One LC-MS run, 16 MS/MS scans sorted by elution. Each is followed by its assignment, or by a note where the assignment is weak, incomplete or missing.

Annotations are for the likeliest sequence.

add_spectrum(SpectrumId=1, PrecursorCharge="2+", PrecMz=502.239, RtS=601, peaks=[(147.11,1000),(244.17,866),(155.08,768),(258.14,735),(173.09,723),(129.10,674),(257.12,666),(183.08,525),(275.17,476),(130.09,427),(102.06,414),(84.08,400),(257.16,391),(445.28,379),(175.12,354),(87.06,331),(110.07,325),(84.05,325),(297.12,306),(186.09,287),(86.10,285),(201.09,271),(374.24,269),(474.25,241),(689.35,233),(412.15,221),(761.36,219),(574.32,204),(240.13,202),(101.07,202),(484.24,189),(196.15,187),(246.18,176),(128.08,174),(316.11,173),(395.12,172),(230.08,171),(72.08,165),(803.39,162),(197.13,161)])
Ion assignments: [(147.11, "y1"), (275.17, "y2"), (374.24, "y3"), (445.28, "y4"), (574.32, "y5"), (689.35, "y6"), (803.39, "y7"), (201.09, "b2"), (129.10, "y1-H2O"), (130.09, "y1-NH3"), (257.16, "y2-H2O"), (258.14, "y2-NH3"), (183.08, "b2-H2O"), (297.12, "b3-H2O"), (412.15, "b4-H2O"), (102.06, "a1"), (173.09, "a2"), (186.09, "internal-AN"), (230.08, "internal-ND"), (316.11, "internal-DEA"), (72.08, "V immonium"), (84.05, "E-H2O immonium"), (84.08, "K-NH3 immonium"), (87.06, "N immonium"), (101.07, "Q immonium")]
Top candidate: EANDEAVQK, 0.99
Calculated mass: 1002.4618 Da
Protein: CUB domain-containing protein (CELE_H34I24.2, O76672)
Residues: 179-187

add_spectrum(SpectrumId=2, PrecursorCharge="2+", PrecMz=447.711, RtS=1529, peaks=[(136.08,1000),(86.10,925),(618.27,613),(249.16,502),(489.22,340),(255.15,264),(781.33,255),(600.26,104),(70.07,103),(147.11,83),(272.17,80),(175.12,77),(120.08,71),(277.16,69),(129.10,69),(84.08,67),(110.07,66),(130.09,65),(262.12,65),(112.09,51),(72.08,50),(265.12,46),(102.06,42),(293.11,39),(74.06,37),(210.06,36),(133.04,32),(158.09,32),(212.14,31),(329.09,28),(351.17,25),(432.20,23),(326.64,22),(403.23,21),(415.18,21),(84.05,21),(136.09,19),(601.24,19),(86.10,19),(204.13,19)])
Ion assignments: [(175.12, "y1"), (272.17, "y2"), (432.20, "y3"), (489.22, "y4"), (618.27, "y5"), (781.33, "y6"), (277.16, "b2"), (158.09, "y1-NH3"), (255.15, "y2-NH3"), (415.18, "y3-NH3"), (600.26, "y5-H2O"), (601.24, "y5-NH3"), (249.16, "a2"), (265.12, "internal-YE-CO"), (293.11, "internal-YE"), (70.07, "P immonium"), (84.05, "E-H2O immonium"), (86.10, "L/I immonium"), (102.06, "E immonium"), (112.09, "R-NH3 immonium"), (133.04, "C(cam) immonium"), (136.08, "Y immonium")]
Top candidate: LYEGC[+57.0215]PR, 0.99
Calculated mass: 893.4065 Da
Protein: CUB_2 domain-containing protein (B0024.4, Q17420)
Residues: 177-183

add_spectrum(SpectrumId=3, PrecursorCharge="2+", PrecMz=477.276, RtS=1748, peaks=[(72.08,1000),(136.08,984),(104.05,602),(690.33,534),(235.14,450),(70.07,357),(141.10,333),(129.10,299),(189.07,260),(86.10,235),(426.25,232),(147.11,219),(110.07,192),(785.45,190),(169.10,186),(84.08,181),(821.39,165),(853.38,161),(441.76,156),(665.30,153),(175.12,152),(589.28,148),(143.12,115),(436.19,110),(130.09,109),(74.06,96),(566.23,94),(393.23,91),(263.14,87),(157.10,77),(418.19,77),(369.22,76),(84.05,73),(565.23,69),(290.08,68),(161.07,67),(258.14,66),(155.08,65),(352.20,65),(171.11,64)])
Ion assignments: [(147.11, "y1"), (785.45, "y7"), (393.23, "y7(2+)"), (441.76, "y8(2+)"), (169.10, "b2"), (129.10, "y1-H2O"), (130.09, "y1-NH3"), (141.10, "a2"), (70.07, "P immonium"), (74.06, "T immonium"), (84.05, "Q-NH3 immonium"), (84.08, "K-NH3 immonium"), (86.10, "L/I immonium")]
Top candidate: APPQAQLTK, 0.90
Calculated mass: 952.5342 Da
Protein: Cullin-1 (cul-1, Q17389)
Residues: 413-421

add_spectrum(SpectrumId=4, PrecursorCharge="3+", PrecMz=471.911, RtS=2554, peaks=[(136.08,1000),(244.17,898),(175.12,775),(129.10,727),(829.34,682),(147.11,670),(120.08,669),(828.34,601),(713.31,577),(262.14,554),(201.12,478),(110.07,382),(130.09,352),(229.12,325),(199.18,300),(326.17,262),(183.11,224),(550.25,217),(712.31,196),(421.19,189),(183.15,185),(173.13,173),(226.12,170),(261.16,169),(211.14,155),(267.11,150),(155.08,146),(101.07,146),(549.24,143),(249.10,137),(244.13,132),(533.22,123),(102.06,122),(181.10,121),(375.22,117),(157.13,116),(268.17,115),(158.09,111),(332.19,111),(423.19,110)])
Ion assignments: [(147.11, "y1"), (261.16, "y2"), (332.19, "y3"), (129.10, "y1-H2O"), (130.09, "y1-NH3"), (244.13, "y2-NH3"), (199.18, "a2"), (101.07, "Q immonium"), (102.06, "E immonium"), (110.07, "H immonium"), (120.08, "F immonium")]
Top candidate: LLEHQEFGQANK, 0.90
Calculated mass: 1412.7048 Da
Protein: ATP-dependent RNA helicase A (rha-1, Q22307)
Residues: 679-690

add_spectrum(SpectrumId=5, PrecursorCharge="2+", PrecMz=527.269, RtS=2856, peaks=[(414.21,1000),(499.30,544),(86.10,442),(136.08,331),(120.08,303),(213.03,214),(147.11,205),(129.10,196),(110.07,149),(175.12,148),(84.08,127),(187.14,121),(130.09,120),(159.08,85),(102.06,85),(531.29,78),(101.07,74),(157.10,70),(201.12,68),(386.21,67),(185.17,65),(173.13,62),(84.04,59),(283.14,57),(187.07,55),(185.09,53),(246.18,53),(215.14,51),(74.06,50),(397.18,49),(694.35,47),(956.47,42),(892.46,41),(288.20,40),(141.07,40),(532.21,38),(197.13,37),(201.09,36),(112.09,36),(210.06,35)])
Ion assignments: [(147.11, "y1"), (246.18, "y2"), (956.47, "y8"), (185.09, "b2"), (532.21, "b5"), (129.10, "y1-H2O"), (130.09, "y1-NH3"), (157.10, "a2"), (84.04, "E-H2O immonium"), (84.08, "K-NH3 immonium"), (86.10, "L/I immonium"), (102.06, "E immonium"), (136.08, "Y immonium")]
Top candidate: PSM[+15.9949]AEIYVK, 0.99
Calculated mass: 1052.5212 Da
Protein: Acidic leucine-rich nuclear phosphoprotein 32-related protein 1 (F33H2.3, O62220)
Residues: 2-10

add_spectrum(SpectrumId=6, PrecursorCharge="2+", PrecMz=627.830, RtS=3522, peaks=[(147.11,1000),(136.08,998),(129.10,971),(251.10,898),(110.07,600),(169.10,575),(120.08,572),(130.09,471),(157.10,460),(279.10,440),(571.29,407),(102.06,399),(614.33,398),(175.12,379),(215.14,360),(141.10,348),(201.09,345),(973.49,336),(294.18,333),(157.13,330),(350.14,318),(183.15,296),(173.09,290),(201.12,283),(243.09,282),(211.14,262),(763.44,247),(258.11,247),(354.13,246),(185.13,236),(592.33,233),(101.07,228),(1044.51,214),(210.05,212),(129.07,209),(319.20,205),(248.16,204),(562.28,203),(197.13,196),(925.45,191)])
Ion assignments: [(147.11, "y1"), (614.33, "y5"), (973.49, "y9"), (1044.51, "y10"), (571.29, "y11(2+)"), (211.14, "b2"), (129.10, "y1-H2O"), (130.09, "y1-NH3"), (562.28, "y11-H2O(2+)"), (183.15, "a2")]
Top candidate: IPATGNSPPC[+57.0215]LK, 0.90
Calculated mass: 1253.6438 Da

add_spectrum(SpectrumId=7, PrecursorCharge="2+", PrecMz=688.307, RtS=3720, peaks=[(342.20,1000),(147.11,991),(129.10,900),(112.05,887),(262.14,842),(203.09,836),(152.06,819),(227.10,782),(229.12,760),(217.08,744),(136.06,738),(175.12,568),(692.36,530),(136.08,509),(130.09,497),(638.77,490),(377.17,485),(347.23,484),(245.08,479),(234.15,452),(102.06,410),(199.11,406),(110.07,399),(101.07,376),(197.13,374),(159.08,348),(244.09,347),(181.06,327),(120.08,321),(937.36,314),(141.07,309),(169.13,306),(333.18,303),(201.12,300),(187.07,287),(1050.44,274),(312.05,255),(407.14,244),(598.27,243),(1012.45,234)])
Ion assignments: [(147.11, "y1"), (333.18, "y3"), (692.36, "y6"), (407.14, "b3"), (129.10, "y1-H2O"), (130.09, "y1-NH3"), (101.07, "Q immonium"), (102.06, "E immonium"), (136.08, "Y immonium")]
Top candidate: M[+15.9949]MQYNPYVGEK, 0.70; alternatively MM[+15.9949]QYNPYVGEK, 0.20
Protein: Large ribosomal subunit protein bL32m (mrpl-32, Q04907)
Residues: 130-140

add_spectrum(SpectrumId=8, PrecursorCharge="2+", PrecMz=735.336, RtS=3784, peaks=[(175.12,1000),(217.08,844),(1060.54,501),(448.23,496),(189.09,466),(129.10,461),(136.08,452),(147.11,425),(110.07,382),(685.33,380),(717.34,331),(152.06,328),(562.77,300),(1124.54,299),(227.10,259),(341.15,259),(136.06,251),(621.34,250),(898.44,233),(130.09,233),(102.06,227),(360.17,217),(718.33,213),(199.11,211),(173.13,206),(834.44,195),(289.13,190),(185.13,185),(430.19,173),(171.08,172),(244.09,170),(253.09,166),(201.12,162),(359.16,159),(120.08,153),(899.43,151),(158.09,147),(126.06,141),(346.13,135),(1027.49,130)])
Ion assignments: [(175.12, "y1"), (685.33, "y5"), (898.44, "y7"), (1027.49, "y8"), (1124.54, "y9"), (562.77, "y9(2+)"), (217.08, "b2"), (346.13, "b3"), (158.09, "y1-NH3"), (621.34, "y5-CH4SO"), (1060.54, "y9-CH4SO"), (189.09, "a2"), (341.15, "internal-PEN"), (102.06, "E immonium"), (136.08, "Y immonium")]
Top candidate: SEEPENVYM[+15.9949]TVR, 0.99
Calculated mass: 1468.6504 Da
Protein: ANK_REP_REGION domain-containing protein (CELE_F26F4.12, Q95QI6)
Residues: 178-189

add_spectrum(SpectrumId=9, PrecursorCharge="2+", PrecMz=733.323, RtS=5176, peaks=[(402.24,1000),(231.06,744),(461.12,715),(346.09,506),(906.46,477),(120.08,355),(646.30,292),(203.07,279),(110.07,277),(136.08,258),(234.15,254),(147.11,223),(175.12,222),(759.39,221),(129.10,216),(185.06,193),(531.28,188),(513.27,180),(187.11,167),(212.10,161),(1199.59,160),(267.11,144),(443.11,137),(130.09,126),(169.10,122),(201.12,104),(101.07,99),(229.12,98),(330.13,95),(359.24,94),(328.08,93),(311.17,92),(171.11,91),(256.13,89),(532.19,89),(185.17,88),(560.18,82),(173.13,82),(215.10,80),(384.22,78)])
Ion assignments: [(147.11, "y1"), (234.15, "y2"), (402.24, "y4"), (531.28, "y5"), (646.30, "y6"), (759.39, "y7"), (906.46, "y8"), (231.06, "b2"), (346.09, "b3"), (461.12, "b4"), (560.18, "b5"), (129.10, "y1-H2O"), (130.09, "y1-NH3"), (384.22, "y4-H2O"), (513.27, "y5-H2O"), (328.08, "b3-H2O"), (443.11, "b4-H2O"), (203.07, "a2"), (532.19, "a5"), (169.10, "internal-PA"), (187.11, "internal-DV-CO"), (201.12, "internal-ID-CO"), (215.10, "internal-DV"), (229.12, "internal-ID"), (256.13, "internal-PAS"), (330.13, "internal-DDV"), (120.08, "F immonium")]
Top candidate: DDDDVFIDEPASK, 0.99
Calculated mass: 1464.6256 Da
Protein: Lysosomal cobalamin transporter (CELE_R12C12.9, Q21956)
Residues: 234-246

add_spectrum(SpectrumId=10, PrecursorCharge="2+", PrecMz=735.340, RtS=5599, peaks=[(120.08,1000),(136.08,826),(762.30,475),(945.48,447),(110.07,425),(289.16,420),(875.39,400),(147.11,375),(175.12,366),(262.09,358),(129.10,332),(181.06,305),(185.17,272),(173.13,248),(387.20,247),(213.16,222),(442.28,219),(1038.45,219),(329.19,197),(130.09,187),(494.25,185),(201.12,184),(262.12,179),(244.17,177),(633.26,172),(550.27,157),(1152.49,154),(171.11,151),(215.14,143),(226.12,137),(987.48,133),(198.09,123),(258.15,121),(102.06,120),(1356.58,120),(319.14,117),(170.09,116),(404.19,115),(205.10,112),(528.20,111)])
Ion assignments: [(175.12, "y1"), (289.16, "y2"), (404.19, "y3"), (633.26, "y5"), (762.30, "y6"), (875.39, "y7"), (1038.45, "y8"), (1152.49, "y9"), (1356.58, "y11"), (171.11, "b2"), (205.10, "internal-GF"), (262.12, "internal-FN"), (319.14, "internal-GFN"), (102.06, "E immonium"), (120.08, "F immonium"), (136.08, "Y immonium")]
Top candidate: LGFNYIENDDNR, 0.99
Calculated mass: 1468.6583 Da
Protein: EGF-like domain-containing protein (kola-2, Q21850)
Residues: 1753-1764

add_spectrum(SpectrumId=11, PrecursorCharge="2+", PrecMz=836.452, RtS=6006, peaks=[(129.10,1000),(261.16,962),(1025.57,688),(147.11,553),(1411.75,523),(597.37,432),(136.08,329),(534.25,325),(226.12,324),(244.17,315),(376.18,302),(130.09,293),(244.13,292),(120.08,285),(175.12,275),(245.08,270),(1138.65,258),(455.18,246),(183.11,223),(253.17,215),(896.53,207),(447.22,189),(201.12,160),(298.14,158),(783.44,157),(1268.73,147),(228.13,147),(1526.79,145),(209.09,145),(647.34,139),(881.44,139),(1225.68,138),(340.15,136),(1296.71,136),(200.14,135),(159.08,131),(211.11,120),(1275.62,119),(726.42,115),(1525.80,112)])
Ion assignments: [(147.11, "y1"), (261.16, "y2"), (376.18, "y3"), (447.22, "y4"), (534.25, "y5"), (647.34, "y6"), (597.37, "b5"), (726.42, "b6"), (783.44, "b7"), (896.53, "b8"), (1025.57, "b9"), (1138.65, "b10"), (1225.68, "b11"), (1296.71, "b12"), (1411.75, "b13"), (1525.80, "b14"), (129.10, "y1-H2O"), (130.09, "y1-NH3"), (244.13, "y2-NH3"), (253.17, "b2-NH3"), (1268.73, "a12"), (159.08, "internal-SA"), (183.11, "internal-IS-H2O"), (201.12, "internal-IS"), (245.08, "internal-DE")]
Top candidate: IRVLDEGLEISADNK, 0.99
Calculated mass: 1670.8839 Da
Protein: Galectin (lec-4, Q9GNP5)
Residues: 101-115

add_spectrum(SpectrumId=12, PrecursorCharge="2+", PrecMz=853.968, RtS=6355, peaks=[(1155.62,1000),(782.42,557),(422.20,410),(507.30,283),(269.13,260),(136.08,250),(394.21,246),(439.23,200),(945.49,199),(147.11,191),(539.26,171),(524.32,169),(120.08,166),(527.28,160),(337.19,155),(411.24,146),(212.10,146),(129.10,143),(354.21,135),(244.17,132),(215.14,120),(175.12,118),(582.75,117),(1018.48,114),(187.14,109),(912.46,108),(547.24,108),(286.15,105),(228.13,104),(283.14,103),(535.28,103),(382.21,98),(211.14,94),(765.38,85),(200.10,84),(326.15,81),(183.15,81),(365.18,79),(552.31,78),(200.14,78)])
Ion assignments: [(147.11, "y1"), (244.17, "y2"), (782.42, "y7"), (945.49, "y8"), (1155.62, "y10"), (382.21, "b4"), (439.23, "b5"), (552.31, "b6"), (129.10, "y1-H2O"), (354.21, "y3-H2O"), (765.38, "y7-NH3"), (365.18, "b4-NH3"), (422.20, "b5-NH3"), (535.28, "b6-NH3"), (524.32, "a6"), (183.15, "internal-LP-CO"), (211.14, "internal-LP"), (212.10, "internal-PN"), (269.13, "internal-GPN"), (283.14, "internal-PGQ"), (326.15, "internal-GPNG"), (539.26, "internal-PGQQQ"), (136.08, "Y immonium")]
Top candidate: IGPNGLPIYPGQQQPK, 0.90
Calculated mass: 1705.9152 Da
Protein: IST1 homolog (istr-1, G5ECX8)
Residues: 338-353

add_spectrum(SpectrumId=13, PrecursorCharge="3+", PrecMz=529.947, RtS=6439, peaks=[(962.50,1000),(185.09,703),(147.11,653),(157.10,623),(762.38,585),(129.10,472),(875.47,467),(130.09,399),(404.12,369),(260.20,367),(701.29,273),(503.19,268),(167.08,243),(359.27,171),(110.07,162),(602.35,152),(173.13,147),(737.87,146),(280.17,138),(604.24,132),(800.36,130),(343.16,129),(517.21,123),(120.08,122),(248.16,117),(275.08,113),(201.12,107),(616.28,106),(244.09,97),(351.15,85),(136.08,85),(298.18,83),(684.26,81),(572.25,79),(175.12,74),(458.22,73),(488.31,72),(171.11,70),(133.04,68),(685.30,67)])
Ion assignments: [(147.11, "y1"), (248.16, "y2"), (737.87, "y13(2+)"), (171.11, "b2"), (129.10, "y1-H2O"), (130.09, "y1-NH3")]
Top candidate: LGDEIDRIEGEITK, 0.90
Calculated mass: 1586.8152 Da
Protein: Proton-coupled zinc antiporter SLC30A9, mitochondrial (slc-30a9, Q3V5J4)
Residues: 469-482

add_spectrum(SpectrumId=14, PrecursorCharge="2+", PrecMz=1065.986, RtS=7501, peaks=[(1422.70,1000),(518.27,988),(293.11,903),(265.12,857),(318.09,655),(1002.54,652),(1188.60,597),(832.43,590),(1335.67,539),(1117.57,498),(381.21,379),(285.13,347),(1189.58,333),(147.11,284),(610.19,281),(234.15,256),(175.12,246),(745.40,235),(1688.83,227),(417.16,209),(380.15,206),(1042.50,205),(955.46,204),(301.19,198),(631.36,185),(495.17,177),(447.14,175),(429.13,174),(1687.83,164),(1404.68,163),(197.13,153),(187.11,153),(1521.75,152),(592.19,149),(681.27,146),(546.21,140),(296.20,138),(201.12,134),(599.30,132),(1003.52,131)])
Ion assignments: [(147.11, "y1"), (234.15, "y2"), (381.21, "y3"), (518.27, "y4"), (631.36, "y5"), (745.40, "y6"), (832.43, "y7"), (1002.54, "y9"), (1117.57, "y10"), (1188.60, "y11"), (1335.67, "y12"), (1422.70, "y13"), (293.11, "b2"), (380.15, "b3"), (495.17, "b4"), (610.19, "b5"), (1404.68, "y13-H2O"), (592.19, "b5-H2O"), (265.12, "a2"), (187.11, "internal-VS"), (201.12, "internal-IS"), (285.13, "internal-HF"), (318.09, "internal-SDD"), (417.16, "internal-SDDV"), (447.14, "internal-ESDD")]
Top candidate: YESDDVSFADGISNIHFSK, 0.99
Calculated mass: 2129.9542 Da
Protein: UDP-glucuronosyltransferase (ugt-26, H2KYQ0)
Residues: 341-359

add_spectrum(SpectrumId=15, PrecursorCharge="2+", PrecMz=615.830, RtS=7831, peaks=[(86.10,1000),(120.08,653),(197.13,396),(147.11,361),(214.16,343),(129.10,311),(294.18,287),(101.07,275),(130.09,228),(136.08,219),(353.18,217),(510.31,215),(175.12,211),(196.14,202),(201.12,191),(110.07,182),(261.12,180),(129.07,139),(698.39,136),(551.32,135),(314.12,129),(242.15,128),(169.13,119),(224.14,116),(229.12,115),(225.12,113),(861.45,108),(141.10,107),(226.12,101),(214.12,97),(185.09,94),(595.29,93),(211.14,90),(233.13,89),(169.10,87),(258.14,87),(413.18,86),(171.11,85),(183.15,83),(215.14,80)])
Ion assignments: [(147.11, "y1"), (294.18, "y2"), (551.32, "y5"), (698.39, "y6"), (861.45, "y7"), (242.15, "b2"), (129.10, "y1-H2O"), (130.09, "y1-NH3"), (224.14, "b2-H2O"), (225.12, "b2-NH3"), (353.18, "b3-NH3"), (101.07, "a1"), (214.16, "a2"), (171.11, "internal-GI"), (258.14, "internal-SGI"), (86.10, "L/I immonium"), (120.08, "F immonium"), (136.08, "Y immonium")]
Top candidate: QIQYFSGIFK, 0.99
Calculated mass: 1229.6445 Da
Protein: EF-hand domain-containing protein (efhd-1, Q9U2A6)
Residues: 542-551

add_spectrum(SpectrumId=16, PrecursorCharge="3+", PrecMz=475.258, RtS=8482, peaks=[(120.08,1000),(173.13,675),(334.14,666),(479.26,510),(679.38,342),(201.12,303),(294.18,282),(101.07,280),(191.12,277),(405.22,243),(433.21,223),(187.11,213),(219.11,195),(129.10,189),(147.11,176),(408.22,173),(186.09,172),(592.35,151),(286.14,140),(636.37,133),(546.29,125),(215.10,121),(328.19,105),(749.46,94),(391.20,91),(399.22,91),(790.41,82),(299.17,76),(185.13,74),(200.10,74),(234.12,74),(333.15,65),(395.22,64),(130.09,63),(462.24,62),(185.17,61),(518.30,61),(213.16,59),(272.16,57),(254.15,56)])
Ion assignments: [(147.11, "y1"), (294.18, "y2"), (408.22, "y3"), (479.26, "y4"), (592.35, "y5"), (679.38, "y6"), (219.11, "b2"), (334.14, "b3"), (433.21, "b4"), (546.29, "b5"), (129.10, "y1-H2O"), (130.09, "y1-NH3"), (391.20, "y3-NH3"), (462.24, "y4-NH3"), (790.41, "y7-NH3"), (395.22, "y7-H2O(2+)"), (191.12, "a2"), (405.22, "a4"), (518.30, "a5"), (173.13, "internal-SI-CO"), (185.13, "internal-LA"), (185.17, "internal-VL-CO"), (186.09, "internal-AN"), (187.11, "internal-DV-CO"), (200.10, "internal-AQ"), (201.12, "internal-SI"), (213.16, "internal-VL"), (215.10, "internal-DV"), (254.15, "internal-SIA-H2O"), (272.16, "internal-SIA"), (286.14, "internal-ADV"), (299.17, "internal-IAN"), (328.19, "internal-DVL"), (333.15, "internal-ANF"), (399.22, "internal-ADVL"), (101.07, "Q immonium"), (120.08, "F immonium")]
Top candidate: FADVLAQSIANFK, 0.99
Calculated mass: 1422.7507 Da
Protein: VWFA domain-containing protein (CELE_T19D12.4, O76836)
Residues: 268-280

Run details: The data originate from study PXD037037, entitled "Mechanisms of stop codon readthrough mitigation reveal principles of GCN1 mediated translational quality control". Organisms in this study: Caenorhabditis elegans and Homo sapiens. Worm lysates were used for GFP-Trap or UV-crosslinked biotinylated-probe mRNA pull-down. Bound proteins were digested on-bead with the iST kit (trypsin) and measured label-free on a Q Exactive HF. Peptides were produced with trypsin as the protease. Setup: Q Exactive HF, HCD.